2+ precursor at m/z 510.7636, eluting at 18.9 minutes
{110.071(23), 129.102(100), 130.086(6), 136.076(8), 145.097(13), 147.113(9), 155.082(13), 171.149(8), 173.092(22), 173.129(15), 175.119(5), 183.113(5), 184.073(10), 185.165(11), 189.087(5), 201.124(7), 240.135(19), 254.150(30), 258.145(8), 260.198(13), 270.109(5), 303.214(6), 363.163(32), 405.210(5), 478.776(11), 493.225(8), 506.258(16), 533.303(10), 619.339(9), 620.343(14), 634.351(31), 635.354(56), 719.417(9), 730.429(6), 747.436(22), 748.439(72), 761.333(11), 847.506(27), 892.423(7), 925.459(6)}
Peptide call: KEDTASEKL
Reliability: 0.90
Precursor error: -0.8 ppm
Matched intensity: 8%
Bonds covered: 3 of 8
Protein match: EEIG family member 2 (EEIG2, Q5T8I3)
Protein's organism: Homo sapiens
Interpreted peaks:
mz,ion
260.198,y2+
892.423,y8+
258.145,b2+
761.333,b7+
240.135,b2-H2O+

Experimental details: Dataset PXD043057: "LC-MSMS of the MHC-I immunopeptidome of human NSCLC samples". Sample origin: Homo sapiens. Enzyme field: none; sample not digested. Spectra from orbitrap.